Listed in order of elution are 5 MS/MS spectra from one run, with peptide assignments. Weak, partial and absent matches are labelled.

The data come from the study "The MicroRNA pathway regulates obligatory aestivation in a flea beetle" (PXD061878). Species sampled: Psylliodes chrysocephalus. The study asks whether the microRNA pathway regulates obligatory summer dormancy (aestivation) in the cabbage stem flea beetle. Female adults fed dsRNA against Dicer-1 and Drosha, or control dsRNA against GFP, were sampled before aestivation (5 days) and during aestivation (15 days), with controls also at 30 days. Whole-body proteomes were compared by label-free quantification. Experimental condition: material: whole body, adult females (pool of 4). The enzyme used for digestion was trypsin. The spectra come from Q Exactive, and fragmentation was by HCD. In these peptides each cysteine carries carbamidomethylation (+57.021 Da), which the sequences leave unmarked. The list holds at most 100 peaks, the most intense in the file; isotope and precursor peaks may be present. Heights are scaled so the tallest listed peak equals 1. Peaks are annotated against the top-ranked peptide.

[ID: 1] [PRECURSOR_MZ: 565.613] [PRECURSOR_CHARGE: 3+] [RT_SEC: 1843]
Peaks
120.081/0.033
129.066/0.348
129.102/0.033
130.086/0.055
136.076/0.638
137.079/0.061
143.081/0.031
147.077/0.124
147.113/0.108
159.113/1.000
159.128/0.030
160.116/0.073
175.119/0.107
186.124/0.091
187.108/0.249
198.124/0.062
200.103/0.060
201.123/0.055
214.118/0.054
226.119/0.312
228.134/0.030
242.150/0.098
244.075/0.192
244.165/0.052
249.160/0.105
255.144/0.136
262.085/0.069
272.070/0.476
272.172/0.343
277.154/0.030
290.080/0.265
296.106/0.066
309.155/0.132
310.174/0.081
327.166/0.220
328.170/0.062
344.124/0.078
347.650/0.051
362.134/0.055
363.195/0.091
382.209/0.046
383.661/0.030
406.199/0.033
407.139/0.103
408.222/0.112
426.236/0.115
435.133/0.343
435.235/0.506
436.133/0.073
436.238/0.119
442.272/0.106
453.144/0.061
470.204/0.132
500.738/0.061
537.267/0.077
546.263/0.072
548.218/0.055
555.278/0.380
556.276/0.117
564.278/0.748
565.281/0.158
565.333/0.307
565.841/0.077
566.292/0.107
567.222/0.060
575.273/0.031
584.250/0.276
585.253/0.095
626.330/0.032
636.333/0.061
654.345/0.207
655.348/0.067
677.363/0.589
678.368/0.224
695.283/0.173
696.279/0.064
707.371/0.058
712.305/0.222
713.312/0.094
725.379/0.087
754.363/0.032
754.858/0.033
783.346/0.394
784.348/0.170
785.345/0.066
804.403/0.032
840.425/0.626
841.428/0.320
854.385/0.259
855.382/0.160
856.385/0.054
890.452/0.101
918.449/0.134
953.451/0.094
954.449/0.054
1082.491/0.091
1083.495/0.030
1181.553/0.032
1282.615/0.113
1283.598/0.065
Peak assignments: 147.113 = y1 | 310.174 = y2 | 470.204 = y3 | 584.250 = y4 | 712.305 = y5 | 783.346 = y6 | 854.385 = y7 | 953.451 = y8 | 1082.491 = y9 | 1181.553 = y10 | 1282.615 = y11 | 754.363 = y13++ | 187.108 = b2 | 129.102 = y1-H2O | 130.086 = y1-NH3 | 147.077 = y2-NH3++ | 567.222 = y4-NH3 | 695.283 = y5-NH3 | 383.661 = y6-NH3++ | 159.113 = a2 | 565.281 = precursor+++ | 242.150 = int. VAA | 309.155 = int. PQT-H2O | 327.166 = int. PQT | 426.236 = int. VPQT | 555.278 = int. PQTVE | 654.345 = int. PQTVEV | 136.076 = Imm-Y | 137.079 = Imm-Y M+1 | 160.116 = a2 M+1 | 328.170 = int. PQT M+1 | 585.253 = y4 M+1 | 655.348 = int. PQTVEV M+1 | 713.312 = y5 M+1 | 754.858 = y13++ M+1 | 784.348 = y6 M+1 | 785.345 = y6 M+2 | 855.382 = y7 M+1 | 856.385 = y7 M+2 | 954.449 = y8 M+1 | 1083.495 = y9 M+1
Matches:
1. SVPQTVEVAAQNCYK picked at isotope +1	near certain, 99%

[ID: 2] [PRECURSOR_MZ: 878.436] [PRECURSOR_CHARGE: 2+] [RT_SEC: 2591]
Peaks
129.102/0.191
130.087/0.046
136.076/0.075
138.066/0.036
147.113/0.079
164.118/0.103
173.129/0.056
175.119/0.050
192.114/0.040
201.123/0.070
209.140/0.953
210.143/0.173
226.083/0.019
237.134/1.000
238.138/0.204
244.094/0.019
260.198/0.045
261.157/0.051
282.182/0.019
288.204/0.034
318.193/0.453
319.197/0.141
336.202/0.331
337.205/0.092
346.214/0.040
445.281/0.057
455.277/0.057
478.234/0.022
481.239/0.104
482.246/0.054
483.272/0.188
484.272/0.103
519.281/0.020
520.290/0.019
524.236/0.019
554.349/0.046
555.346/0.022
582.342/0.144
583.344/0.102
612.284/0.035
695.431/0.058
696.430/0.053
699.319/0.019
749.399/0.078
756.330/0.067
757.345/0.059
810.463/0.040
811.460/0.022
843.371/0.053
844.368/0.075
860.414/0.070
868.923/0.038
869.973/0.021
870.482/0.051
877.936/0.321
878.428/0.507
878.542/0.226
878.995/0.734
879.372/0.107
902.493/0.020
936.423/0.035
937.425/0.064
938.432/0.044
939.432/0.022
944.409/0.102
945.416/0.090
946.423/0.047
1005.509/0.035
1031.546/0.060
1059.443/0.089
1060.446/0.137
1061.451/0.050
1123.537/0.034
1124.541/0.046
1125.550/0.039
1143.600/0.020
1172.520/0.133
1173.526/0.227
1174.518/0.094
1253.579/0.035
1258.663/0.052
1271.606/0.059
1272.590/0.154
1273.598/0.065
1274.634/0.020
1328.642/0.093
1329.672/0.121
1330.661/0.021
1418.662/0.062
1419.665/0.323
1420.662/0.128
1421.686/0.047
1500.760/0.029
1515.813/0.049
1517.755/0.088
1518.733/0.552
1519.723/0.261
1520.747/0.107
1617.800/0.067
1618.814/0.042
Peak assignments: 147.113 = y1 | 261.157 = y2 | 481.239 = y4 | 612.284 = y5 | 699.319 = y6 | 756.330 = y7 | 843.371 = y8 | 944.409 = y9 | 1059.443 = y10 | 1172.520 = y11 | 1271.606 = y12 | 1418.662 = y13 | 1517.755 = y14 | 237.134 = b2 | 336.202 = b3 | 483.272 = b4 | 582.342 = b5 | 695.431 = b6 | 810.463 = b7 | 129.102 = y1-H2O | 130.087 = y1-NH3 | 1253.579 = y12-H2O | 318.193 = b3-H2O | 519.281 = b10-H2O++ | 209.140 = a2 | 455.277 = a4 | 554.349 = a5 | 868.923 = precursor-NH3++ | 346.214 = int. VVF | 445.281 = int. VVFV | 136.076 = Imm-Y | 210.143 = a2 M+1 | 238.138 = b2 M+1 | 319.197 = b3-H2O M+1 | 337.205 = b3 M+1 | 482.246 = y4 M+1 | 484.272 = b4 M+1 | 583.344 = b5 M+1 | 696.430 = b6 M+1 | 811.460 = b7 M+1 | 844.368 = y8 M+1 | 945.416 = y9 M+1 | 946.423 = y9 M+2 | 1060.446 = y10 M+1 | 1061.451 = y10 M+2 | 1173.526 = y11 M+1 | 1419.665 = y13 M+1 | 1420.662 = y13 M+2
Matches:
1. HVVFVLDTSGSMYGNK picked at isotope +2	near certain, 99%

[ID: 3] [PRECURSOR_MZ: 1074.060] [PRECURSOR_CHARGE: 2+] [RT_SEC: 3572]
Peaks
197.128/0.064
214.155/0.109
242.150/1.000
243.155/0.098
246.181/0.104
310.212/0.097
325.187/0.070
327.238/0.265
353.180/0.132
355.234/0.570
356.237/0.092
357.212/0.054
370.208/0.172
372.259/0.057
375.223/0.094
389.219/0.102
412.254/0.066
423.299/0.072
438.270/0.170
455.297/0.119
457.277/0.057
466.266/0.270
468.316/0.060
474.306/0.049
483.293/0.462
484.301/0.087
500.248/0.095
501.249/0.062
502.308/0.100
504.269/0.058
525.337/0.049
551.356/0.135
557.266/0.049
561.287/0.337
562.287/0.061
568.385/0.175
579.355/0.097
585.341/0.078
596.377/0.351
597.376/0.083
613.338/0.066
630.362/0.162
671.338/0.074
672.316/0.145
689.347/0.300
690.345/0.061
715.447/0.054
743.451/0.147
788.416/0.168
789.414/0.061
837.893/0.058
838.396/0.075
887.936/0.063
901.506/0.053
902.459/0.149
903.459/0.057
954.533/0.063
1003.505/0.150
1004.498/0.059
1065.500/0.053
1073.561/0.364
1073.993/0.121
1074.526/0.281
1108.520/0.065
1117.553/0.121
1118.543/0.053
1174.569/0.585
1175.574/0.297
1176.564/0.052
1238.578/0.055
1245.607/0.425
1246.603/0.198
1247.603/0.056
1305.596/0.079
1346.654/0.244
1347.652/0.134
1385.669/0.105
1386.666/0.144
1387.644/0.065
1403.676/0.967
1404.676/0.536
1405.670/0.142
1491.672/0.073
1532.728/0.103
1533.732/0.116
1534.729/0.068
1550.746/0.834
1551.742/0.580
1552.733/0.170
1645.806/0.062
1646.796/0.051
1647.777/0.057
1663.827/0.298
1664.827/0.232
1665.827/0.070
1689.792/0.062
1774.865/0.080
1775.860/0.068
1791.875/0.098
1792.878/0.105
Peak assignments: 246.181 = y2 | 375.223 = y3 | 504.269 = y4 | 561.287 = y5 | 689.347 = y6 | 788.416 = y7 | 902.459 = y8 | 1003.505 = y9 | 1117.553 = y10 | 1174.569 = y11 | 1245.607 = y12 | 1346.654 = y13 | 1403.676 = y14 | 1550.746 = y15 | 1663.827 = y16 | 1791.875 = y17 | 242.150 = b3 | 355.234 = b4 | 483.293 = b5 | 596.377 = b6 | 743.451 = b7 | 901.506 = b9 | 357.212 = y3-H2O | 671.338 = y6-H2O | 672.316 = y6-NH3 | 1385.669 = y14-H2O | 1532.728 = y15-H2O | 1645.806 = y16-H2O | 1774.865 = y17-NH3 | 887.936 = y17-NH3++ | 466.266 = b5-NH3 | 579.355 = b6-NH3 | 954.533 = b10-H2O | 214.155 = a3 | 327.238 = a4 | 455.297 = a5 | 568.385 = a6 | 715.447 = a7 | 1073.561 = precursor++ | 389.219 = int. QLF | 412.254 = int. GIIQ | 468.316 = int. IIQL | 243.155 = b3 M+1 | 356.237 = b4 M+1 | 484.301 = b5 M+1 | 562.287 = y5 M+1 | 597.376 = b6 M+1 | 690.345 = y6 M+1 | 789.414 = y7 M+1 | 903.459 = y8 M+1 | 1175.574 = y11 M+1 | 1246.603 = y12 M+1 | 1247.603 = y12 M+2 | 1347.652 = y13 M+1 | 1386.666 = y14-H2O M+1 | 1404.676 = y14 M+1 | 1405.670 = y14 M+2 | 1533.732 = y15-H2O M+1 | 1534.729 = y15-H2O M+2 | 1551.742 = y15 M+1 | 1552.733 = y15 M+2 | 1646.796 = y16-H2O M+1 | 1664.827 = y16 M+1 | 1665.827 = y16 M+2 | 1775.860 = y17-NH3 M+1 | 1792.878 = y17 M+1
Matches:
1. AGIIQLFGTAGNTNVQGEEVK picked at isotope +1	near certain, 99%

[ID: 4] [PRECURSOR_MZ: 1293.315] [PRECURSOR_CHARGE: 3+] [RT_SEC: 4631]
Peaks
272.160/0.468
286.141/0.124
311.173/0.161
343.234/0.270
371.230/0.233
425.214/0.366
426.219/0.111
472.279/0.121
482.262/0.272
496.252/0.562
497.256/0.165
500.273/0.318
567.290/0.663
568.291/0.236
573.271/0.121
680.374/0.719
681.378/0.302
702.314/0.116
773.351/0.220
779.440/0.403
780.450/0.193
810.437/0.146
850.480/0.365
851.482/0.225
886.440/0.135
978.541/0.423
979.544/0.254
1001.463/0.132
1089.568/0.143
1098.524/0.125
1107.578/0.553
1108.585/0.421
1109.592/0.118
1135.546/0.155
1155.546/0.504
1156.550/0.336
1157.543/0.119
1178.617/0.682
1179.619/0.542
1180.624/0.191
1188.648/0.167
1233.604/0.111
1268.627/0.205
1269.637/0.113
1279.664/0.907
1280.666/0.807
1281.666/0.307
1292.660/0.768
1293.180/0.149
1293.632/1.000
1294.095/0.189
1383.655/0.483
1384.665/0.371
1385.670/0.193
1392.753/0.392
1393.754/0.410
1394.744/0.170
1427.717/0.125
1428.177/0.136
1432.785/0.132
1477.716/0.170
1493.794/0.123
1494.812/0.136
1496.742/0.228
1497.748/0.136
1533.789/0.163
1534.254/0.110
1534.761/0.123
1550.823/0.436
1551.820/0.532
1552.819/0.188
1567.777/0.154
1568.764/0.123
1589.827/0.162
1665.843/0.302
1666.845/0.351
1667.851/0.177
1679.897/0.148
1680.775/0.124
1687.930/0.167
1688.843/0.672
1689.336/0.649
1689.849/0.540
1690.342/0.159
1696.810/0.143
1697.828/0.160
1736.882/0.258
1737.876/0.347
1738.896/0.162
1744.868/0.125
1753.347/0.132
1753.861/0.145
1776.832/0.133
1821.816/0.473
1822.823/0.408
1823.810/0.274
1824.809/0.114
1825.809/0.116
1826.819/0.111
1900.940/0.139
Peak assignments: 425.214 = y3 | 496.252 = y4 | 567.290 = y5 | 680.374 = y6 | 779.440 = y7 | 850.480 = y8 | 978.541 = y9 | 1107.578 = y10 | 1178.617 = y11 | 1279.664 = y12 | 1392.753 = y13 | 1493.794 = y14 | 1550.823 = y15 | 1665.843 = y16 | 1736.882 = y17 | 272.160 = b3 | 371.230 = b4 | 500.273 = b5 | 810.437 = b8 | 1089.568 = y10-H2O | 1533.789 = y15-NH3 | 1135.546 = y22-NH3++ | 482.262 = b5-H2O | 343.234 = a4 | 472.279 = a5 | 286.141 = int. GVE | 311.173 = int. PNV | 426.219 = y3 M+1 | 497.256 = y4 M+1 | 568.291 = y5 M+1 | 681.378 = y6 M+1 | 780.450 = y7 M+1 | 851.482 = y8 M+1 | 979.544 = y9 M+1 | 1108.585 = y10 M+1 | 1109.592 = y10 M+2 | 1179.619 = y11 M+1 | 1180.624 = y11 M+2 | 1280.666 = y12 M+1 | 1281.666 = y12 M+2 | 1393.754 = y13 M+1 | 1551.820 = y15 M+1 | 1552.819 = y15 M+2 | 1666.845 = y16 M+1 | 1667.851 = y16 M+2 | 1737.876 = y17 M+1
Matches:
1. TLGVEPNVIVGHSVGEVGCAYADGTLTAEQAVLAAYSR picked at isotope +3	likely, 65%
2. TLGVEPN[Deamidated]VIVGHSVGEVGCAYADGTLTAEQAVLAAYSR picked at isotope +2	long shot, 30%
A deamidated peptide is hard to tell from a heavier isotope of the unmodified one.

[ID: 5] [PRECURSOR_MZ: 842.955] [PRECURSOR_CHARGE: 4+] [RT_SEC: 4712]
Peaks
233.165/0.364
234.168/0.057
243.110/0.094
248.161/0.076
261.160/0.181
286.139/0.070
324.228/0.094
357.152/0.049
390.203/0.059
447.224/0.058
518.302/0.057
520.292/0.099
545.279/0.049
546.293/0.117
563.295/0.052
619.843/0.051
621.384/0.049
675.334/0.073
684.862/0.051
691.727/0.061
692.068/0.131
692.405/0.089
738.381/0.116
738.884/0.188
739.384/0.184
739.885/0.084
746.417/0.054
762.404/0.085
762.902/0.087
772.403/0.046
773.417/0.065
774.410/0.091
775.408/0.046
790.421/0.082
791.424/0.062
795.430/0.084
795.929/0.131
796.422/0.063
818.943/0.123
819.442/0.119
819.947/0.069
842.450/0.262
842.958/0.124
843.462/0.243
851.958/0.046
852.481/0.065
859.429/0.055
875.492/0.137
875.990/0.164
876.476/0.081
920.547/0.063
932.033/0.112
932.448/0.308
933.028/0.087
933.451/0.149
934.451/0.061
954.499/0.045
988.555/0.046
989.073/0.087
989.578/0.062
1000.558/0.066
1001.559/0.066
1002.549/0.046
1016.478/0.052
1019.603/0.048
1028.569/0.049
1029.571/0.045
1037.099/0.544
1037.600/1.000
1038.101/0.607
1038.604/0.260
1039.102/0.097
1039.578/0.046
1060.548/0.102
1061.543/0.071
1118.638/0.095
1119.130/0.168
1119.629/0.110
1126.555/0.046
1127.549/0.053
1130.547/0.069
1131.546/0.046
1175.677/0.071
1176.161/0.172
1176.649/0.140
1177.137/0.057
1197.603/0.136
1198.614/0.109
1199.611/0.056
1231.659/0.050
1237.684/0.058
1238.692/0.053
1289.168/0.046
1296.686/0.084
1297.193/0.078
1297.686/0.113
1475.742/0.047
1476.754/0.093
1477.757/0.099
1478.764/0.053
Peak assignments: 520.292 = y4 | 932.448 = y8 | 1060.548 = y9 | 1197.603 = y10 | 1296.686 = y11 | 762.404 = y13++ | 818.943 = y14++ | 875.492 = y15++ | 932.033 = y16++ | 1037.099 = y18++ | 691.727 = y18+++ | 1118.638 = y19++ | 261.160 = b2 | 390.203 = b3 | 447.224 = b4 | 546.293 = b5 | 675.334 = b6 | 774.410 = b7 | 1130.547 = b10 | 233.165 = a2 | 518.302 = a5 | 286.139 = int. EGV | 324.228 = int. PLL | 357.152 = int. NQN | 234.168 = a2 M+1 | 692.068 = y18+++ M+1 | 692.405 = y18+++ M+2 | 762.902 = y13++ M+1 | 775.408 = b7 M+1 | 819.442 = y14++ M+1 | 819.947 = y14++ M+2 | 875.990 = y15++ M+1 | 933.451 = y8 M+1 | 934.451 = y8 M+2 | 1037.600 = y18++ M+1 | 1038.101 = y18++ M+2 | 1038.604 = y18++ M+3 | 1061.543 = y9 M+1 | 1119.130 = y19++ M+1 | 1119.629 = y19++ M+2 | 1131.546 = b10 M+1 | 1198.614 = y10 M+1 | 1199.611 = y10 M+2 | 1297.686 = y11 M+1
Matches:
1. FLEGVEVNQNYPLLLLNLVHKPEADMTIR picked at isotope +3	very likely, 95%